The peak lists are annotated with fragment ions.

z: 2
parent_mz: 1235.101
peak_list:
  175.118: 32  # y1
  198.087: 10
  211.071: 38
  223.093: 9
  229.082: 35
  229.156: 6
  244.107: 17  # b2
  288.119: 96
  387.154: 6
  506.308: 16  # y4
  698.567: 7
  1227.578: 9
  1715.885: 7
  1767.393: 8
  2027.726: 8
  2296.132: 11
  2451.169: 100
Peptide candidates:
#1 GWLSLFSESENAGNRWEFLAR [0.60]
#2 another sequence or form [0.40]
Precursor neutral mass: 2468.187 Da

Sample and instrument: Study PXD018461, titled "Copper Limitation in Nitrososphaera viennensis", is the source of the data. The biological source of the sample is Nitrososphaera viennensis EN76. Sample conditions: strain: EN76; material: cells; treatment: copper limitation (TETA chelator); time: 13 days; extract: TRIzol protein extract. Digestion: trypsin. Instrument = Q Exactive Plus. The software merged each recognised isotope cluster into one peak at charge 1.